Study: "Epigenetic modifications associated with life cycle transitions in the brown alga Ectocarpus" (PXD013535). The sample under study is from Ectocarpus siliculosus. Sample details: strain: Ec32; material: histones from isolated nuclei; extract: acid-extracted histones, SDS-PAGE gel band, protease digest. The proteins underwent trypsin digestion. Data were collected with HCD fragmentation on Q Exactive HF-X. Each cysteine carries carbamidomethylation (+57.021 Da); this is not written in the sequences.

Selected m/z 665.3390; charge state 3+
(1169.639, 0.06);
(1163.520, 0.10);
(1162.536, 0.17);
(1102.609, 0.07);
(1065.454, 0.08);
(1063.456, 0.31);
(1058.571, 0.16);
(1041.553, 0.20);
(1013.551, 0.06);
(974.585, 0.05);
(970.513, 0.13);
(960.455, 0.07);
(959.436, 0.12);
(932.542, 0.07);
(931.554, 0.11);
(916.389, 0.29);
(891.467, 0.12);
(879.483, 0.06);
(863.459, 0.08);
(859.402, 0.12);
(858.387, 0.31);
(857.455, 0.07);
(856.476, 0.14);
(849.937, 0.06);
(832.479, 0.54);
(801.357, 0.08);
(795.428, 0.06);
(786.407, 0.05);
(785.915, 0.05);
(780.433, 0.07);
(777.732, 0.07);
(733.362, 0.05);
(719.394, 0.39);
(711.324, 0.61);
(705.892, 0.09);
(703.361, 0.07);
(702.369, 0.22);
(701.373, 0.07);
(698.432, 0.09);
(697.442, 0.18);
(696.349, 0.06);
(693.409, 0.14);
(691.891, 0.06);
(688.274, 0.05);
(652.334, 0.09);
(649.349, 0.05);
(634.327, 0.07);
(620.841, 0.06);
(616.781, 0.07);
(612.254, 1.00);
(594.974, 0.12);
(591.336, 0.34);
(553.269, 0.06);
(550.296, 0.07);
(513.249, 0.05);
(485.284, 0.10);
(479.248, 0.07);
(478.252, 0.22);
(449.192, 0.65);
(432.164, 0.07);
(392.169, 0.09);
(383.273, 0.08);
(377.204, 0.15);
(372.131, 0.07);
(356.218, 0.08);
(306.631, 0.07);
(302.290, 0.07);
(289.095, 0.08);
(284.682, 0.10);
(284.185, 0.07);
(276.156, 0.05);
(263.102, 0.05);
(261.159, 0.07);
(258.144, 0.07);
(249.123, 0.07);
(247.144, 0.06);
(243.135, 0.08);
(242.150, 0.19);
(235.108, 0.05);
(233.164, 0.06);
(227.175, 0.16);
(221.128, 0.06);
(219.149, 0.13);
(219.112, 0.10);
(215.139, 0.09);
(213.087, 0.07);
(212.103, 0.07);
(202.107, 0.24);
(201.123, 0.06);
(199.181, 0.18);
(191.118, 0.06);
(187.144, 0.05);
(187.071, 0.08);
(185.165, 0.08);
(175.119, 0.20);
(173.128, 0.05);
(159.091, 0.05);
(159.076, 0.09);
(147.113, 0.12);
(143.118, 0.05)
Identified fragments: y1 +K at 147.113, y2 +E at 276.156, y3 +T at 377.204, y4 +T at 478.252, y5 +L at 591.336, y6 +Q at 719.394, y7 +L at 832.479, y8 +V at 931.554, b2 +GE at 187.071, b6 at 688.274, b7 +L at 801.357, b8 +D at 916.389, b9 +F at 1063.456, b10 +V at 1162.536, y2-H2O at 258.144, y6-NH3 at 702.369, a2 at 159.076
Likeliest peptide: GEDEKELDFVLQLTTEK
Probability correct: 99%
Calculated mass: 1992.9892 Da | Mass error: +3.0 ppm | Matched intensity: 26% | Protein match: Uncharacterized protein (Esi_0000_0368, D8LBC1) | Position in protein: 89-105 | Taxon: Ectocarpus siliculosus | Neutral mass: 1992.995 Da | Termini: one end was not made by the enzyme